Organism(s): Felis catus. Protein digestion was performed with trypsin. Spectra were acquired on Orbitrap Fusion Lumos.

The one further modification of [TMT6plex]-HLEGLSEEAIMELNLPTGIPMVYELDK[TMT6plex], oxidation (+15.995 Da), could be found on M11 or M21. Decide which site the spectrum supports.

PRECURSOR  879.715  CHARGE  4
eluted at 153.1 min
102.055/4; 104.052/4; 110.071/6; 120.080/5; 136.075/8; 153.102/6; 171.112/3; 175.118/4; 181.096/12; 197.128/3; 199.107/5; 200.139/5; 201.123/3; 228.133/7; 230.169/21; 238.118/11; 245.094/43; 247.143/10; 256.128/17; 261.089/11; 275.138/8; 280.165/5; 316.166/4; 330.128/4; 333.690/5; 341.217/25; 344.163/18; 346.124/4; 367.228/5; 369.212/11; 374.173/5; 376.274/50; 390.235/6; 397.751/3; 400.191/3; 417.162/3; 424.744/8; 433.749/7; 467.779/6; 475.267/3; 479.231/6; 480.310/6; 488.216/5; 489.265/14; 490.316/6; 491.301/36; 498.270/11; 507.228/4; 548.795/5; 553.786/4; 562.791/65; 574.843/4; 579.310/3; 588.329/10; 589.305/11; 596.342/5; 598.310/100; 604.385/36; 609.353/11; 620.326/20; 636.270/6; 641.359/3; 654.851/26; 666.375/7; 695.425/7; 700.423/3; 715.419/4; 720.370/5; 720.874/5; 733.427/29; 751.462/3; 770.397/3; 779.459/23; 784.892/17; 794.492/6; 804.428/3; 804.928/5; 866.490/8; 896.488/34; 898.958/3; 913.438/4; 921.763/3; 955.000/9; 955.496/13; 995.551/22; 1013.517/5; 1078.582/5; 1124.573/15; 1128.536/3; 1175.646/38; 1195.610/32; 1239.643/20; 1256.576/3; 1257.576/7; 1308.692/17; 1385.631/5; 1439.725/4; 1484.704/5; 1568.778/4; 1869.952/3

With the modification at M21, the peptide reads [TMT6plex]-HLEGLSEEAIMELNLPTGIPM[Oxidation]VYELDK[TMT6plex]. With the modification on M21 there is a fit to y8²⁺ at 620.326, b12²⁺ at 784.892 and y8 at 1239.643; with it on M11 there is not.

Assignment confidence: very strong, 99%
Annotation: b9²⁺ 598.310, b8²⁺ 562.791, y1 376.274, int. PM[Oxidation] 245.094, y8-CH4SO 1175.646, y2 491.301, y3 604.385, y5 896.488, b9 1195.610, y4 733.427, b10²⁺ 654.851, int. LNL 341.217, b5 779.459, cleaved tag 230.169, y8 1239.643, y8²⁺ 620.326, int. PM[Oxidation]V 344.163, b12²⁺ 784.892, b10 1308.692, int. PTG 256.128, b8 1124.573, b7-H2O²⁺ 489.265, b15²⁺ isotope 955.496, int. PT-H2O 181.096, b3 609.353, b7²⁺ 498.270, b9-H2O²⁺ 589.305, int. LPTG 369.212, int. ME 261.089, int. PTG-H2O 238.118, y8-CH4SO²⁺ 588.329, b15²⁺ 955.000, b6 866.490, immonium Y 136.075, b6-H2O²⁺ 424.744, b4 666.375, int. LN 228.133, b6²⁺ 433.749, b2 480.310, b5²⁺ 390.235, int. PM[Oxidation]VYE 636.270, immonium H 110.071, b1 367.228, b4²⁺ 333.690, int. MELN 488.216, int. PT 199.107, int. IME 374.173, int. LN-CO 200.139, y7-CH4SO 1078.582, b11²⁺ isotope 720.874, b11²⁺ 720.370, y12²⁺ isotope 804.928, int. AIM 316.166, b12 1568.778, b8-H2O²⁺ 553.786, int. EEA 330.128, immonium M 104.052, immonium E 102.055, b11 1439.725, int. PM[Oxidation]VY 507.228, int. SEE 346.124, y4-H2O 715.419, y12²⁺ 804.428, a5 751.462, int. LS 201.123, int. GL 171.112, int. SEEA 417.162